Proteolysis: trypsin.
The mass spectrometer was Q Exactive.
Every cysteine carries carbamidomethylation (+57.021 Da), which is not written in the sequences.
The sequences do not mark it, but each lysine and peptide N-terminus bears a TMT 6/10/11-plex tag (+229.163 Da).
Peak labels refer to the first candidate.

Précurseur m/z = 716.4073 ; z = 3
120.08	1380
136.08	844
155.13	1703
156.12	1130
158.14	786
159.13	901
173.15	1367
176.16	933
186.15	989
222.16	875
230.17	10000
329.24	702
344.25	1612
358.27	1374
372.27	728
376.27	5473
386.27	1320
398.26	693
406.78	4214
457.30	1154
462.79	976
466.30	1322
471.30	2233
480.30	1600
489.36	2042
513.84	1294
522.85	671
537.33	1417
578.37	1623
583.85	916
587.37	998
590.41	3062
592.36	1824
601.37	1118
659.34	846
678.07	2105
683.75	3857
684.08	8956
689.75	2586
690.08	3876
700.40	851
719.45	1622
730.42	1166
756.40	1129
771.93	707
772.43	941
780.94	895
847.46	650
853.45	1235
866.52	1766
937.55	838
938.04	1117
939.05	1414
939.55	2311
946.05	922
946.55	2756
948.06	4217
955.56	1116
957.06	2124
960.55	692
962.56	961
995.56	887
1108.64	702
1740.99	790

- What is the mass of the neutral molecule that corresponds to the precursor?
  The m/z less the proton mass (1.00728), all multiplied by 3, is 2146.200 Da.

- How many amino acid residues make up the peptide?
  It contains 11 residues.

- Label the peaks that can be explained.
  y1 (376.27); y2 (489.36); y3 (590.41); y4 (719.45); y5 (866.52); y6 (995.56); y7 (1108.64); b1 (386.27); b2++ (372.27); b3-H3PO4++ (406.78); b4-H3PO4++ (471.30); b6-H3PO4++ (592.36); b8-H3PO4++ (730.42); b9-H3PO4++ (780.94); parent-H3PO4+++ (683.75); immonium F (120.08); whole tag (230.17); parent-H3PO4+++ isotope (684.08)

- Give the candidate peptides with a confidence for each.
  RKS(ph)ELEFETLK
Reliability: 0.99
Runners-up: n/a

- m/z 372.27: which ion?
  The peak at m/z 372.27 is the ion b2++, which here means the first 2 residues (RK), charge 2+.

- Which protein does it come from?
  WD repeat-containing protein 44 (WDR44, Q5JSH3), residues 260 to 270.

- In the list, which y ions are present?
  y1, y2, y3, y4, y5, y6 and y7.